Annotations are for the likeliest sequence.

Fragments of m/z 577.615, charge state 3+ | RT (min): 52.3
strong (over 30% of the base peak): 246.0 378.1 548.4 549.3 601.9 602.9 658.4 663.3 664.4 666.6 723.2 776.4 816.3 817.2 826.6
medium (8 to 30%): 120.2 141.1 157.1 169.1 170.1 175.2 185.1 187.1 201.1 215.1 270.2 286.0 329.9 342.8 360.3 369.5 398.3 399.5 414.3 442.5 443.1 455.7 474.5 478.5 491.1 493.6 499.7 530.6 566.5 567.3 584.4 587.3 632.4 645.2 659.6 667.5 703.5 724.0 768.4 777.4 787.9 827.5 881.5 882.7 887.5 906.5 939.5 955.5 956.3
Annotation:
- 175.2: y1
- 246.0: y2
- 360.3: y3
- 491.1: y4
- 548.4: y5
- 663.3: y6
- 776.4: y7
- 169.1: b2
- 658.4: b6
- 329.9: b6²⁺
- 826.6: b8
- 955.5: b9
- 478.5: b9²⁺
- 157.1: y1-H2O
- 141.1: a2
- 378.1: b7²⁺ or b4-H2O
- 120.2: immonium F
- 659.6: b6 iso1
- 664.4: y6 iso1
Top hit: APARFDPAELDGMNAR
Estimated probability: 0.99
Lower-ranked matches: none found
Calculated mass: 1729.8206 Da
Cleavages seen: 10 of 15
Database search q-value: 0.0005
Protein's organism: Methylorubrum extorquens
Observed mass: 1729.823 Da
Order not shown by the fragments: A1-P2, A3-D6, P7-A8

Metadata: Source organism: Methylorubrum extorquens PA1. Sample details: strain: PA1; material: bacterial cells. Enzyme used for proteolysis: trypsin. The mass spectrometer used was Orbitrap Fusion, with HCD as the fragmentation method. Low-resolution MS/MS; allow 0.5 m/z on fragment masses.